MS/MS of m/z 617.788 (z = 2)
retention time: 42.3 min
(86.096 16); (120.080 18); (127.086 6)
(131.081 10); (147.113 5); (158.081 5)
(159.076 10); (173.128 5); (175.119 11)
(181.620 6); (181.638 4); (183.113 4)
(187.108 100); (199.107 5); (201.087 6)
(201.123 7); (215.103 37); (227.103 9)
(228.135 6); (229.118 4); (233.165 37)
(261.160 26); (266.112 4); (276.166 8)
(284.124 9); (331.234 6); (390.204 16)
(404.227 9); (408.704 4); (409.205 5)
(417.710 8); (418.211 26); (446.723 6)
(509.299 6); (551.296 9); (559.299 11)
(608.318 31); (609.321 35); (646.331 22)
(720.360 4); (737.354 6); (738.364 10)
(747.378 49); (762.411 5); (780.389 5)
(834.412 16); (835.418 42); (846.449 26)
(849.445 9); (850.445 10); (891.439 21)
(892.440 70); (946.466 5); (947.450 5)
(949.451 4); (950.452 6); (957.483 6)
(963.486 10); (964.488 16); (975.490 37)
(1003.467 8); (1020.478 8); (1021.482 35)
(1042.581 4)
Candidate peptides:
1. DVEGPEGFQTR	0.99
Modifications: none
Molecular formula: C52H79N15O20
Monoisotopic mass: 1233.5626 Da
Explained intensity: 31%
Cleavages seen: 9 of 10
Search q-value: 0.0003
Neutral mass: 1233.561 Da
Peak assignments:
120.080 → Imm-F
175.119 → y1
187.108 → a2
215.103 → b2
266.112 → int(EGP-18)
276.166 → y2
284.124 → int(EGP)
404.227 → y3
408.704 → y7-18^2
417.710 → y7^2
551.296 → y4
608.318 → y5
737.354 → y6
834.412 → y7
891.439 → y8
1020.478 → y9

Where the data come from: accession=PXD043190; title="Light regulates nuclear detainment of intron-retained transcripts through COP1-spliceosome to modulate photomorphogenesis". The biological material was derived from Arabidopsis thaliana. The sample: genotype: DCS3 overexpression (HA tag); treatment: immunoprecipitation bait DCS3 (HA tag). Protein digestion was performed with trypsin. MS instrument: Orbitrap Fusion | fragmentation: HCD.